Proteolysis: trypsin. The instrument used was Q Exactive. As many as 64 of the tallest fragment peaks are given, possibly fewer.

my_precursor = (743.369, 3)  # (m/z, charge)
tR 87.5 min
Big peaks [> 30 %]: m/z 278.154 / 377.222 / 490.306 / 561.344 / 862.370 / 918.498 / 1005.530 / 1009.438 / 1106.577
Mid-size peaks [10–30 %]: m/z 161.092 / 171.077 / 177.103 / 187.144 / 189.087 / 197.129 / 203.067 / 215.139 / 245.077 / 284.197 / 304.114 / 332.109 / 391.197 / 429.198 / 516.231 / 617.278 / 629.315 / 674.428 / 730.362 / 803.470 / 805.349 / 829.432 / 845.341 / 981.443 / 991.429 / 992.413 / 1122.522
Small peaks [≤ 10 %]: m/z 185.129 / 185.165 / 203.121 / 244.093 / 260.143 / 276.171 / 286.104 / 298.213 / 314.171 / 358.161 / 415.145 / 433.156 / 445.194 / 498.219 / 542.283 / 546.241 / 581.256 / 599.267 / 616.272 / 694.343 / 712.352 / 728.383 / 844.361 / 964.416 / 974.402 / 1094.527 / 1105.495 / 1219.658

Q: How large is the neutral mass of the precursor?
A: 2227.085 Da, obtained as 3 × (m/z − 1.00728).

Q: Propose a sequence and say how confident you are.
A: KFDQNGDGFITSDELALVMK [confident]

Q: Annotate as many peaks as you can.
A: 1009.44 [b9] | 1106.58 [y10] | 278.15 [y2] | 1005.53 [y9] | 862.37 [b8] | 561.34 [y5] | 377.22 [y3] | 918.50 [y8] | 490.31 [y4] | 1122.52 [b10] | 674.43 [y6] | 803.47 [y7] | 215.14 [int IT] | 805.35 [b7] | 992.41 [b9-NH3] | 161.09 [int TS-CO] | 991.43 [b9-H2O] | 245.08 [int DE] | 171.08 [int TS-H2O] | 189.09 [int TS] | 203.07 [int SD] | 429.20 [int DELA] | 187.14 [int IT-CO] | 391.20 [b3] | 981.44 [a9] | 332.11 [int SDE] | 284.20 [int ALV] | 304.11 [int TSD] | 197.13 [int IT-H2O] | 845.34 [b8-NH3] | 286.10 [int TSD-H2O] | 445.19 [int SDEL] | 185.13 [int LA] | 358.16 [int DEL] | 844.36 [b8-H2O] | 298.21 [int LAL] | 433.16 [int TSDE] | 314.17 [int ELA] | 1105.50 [b10-NH3] | 1094.53 [a10] | 1219.66 [y11] | 244.09 [int DQ] | 616.27 [b5-NH3] | 276.17 [b2] | 260.14 [y2-H2O]

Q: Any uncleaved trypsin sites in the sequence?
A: 1; cleavage was missed after K1.

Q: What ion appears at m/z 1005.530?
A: mz=1005.530; ion=y9; description=the last 9 residues (SDELALVMK), charge 1+

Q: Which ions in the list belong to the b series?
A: b2, b3, b7, b8, b9 and b10.